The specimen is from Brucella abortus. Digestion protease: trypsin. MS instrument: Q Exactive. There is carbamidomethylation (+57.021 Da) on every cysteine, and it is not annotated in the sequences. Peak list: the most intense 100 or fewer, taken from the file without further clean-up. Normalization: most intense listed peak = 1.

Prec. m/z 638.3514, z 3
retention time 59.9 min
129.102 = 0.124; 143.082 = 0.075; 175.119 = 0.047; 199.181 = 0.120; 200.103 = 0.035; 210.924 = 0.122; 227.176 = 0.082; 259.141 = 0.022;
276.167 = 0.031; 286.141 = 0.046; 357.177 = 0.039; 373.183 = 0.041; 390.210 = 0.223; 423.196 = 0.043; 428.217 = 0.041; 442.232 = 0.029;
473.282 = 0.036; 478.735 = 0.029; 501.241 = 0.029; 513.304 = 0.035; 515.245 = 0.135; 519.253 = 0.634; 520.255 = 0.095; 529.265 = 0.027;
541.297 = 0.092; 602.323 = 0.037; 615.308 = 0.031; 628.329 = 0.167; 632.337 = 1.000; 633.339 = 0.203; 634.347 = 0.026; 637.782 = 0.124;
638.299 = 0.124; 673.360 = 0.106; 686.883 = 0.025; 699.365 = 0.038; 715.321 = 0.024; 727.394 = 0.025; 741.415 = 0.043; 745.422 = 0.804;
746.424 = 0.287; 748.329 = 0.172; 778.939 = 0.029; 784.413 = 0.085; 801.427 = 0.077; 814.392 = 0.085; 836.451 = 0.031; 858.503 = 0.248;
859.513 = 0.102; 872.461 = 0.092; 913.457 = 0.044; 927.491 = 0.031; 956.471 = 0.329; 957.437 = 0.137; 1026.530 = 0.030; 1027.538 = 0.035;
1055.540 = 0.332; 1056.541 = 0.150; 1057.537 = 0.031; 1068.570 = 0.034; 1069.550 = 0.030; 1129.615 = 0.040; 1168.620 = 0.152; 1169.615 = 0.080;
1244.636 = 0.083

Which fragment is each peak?
b2 = 143.082; y1 = 175.119; internal LL-CO = 199.181; internal LL = 227.176; y2-NH3 = 259.141; y2 = 276.167; internal AVD = 286.141; b4 = 357.177; y3-NH3 = 373.183; y3 = 390.210; b5 = 428.217; b10 2+ = 478.735; y4-H2O = 501.241; a6 = 513.304; y4 = 519.253; y4 13C = 520.255; b6 = 541.297; y5-NH3 = 615.308; y5 = 632.337; y5 13C = 633.339; y5 13C2 = 634.347; y12 2+ = 686.883; y6 = 745.422; y6 13C = 746.424; y14 2+ = 778.939; b8 = 784.413; y15 2+ = 836.451; y7 = 858.503; y7 13C = 859.513; b10 = 956.471; a11 = 1027.538; b11 = 1055.540; b11 13C = 1056.541; b11 13C2 = 1057.537; y10 = 1129.615; b12 = 1168.620; b12 13C = 1169.615; y11 = 1244.636

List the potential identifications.
AAVDALKDGDVLLLENTR
Probability correct: 0.99
Further peaks fit a co-eluting peptide: MPAVSDFPPVAQAEINAR (3+, m/z 638.33): y4 = 473.282; y5 = 602.323; y6 = 673.360; y7 = 801.427; y8 = 872.461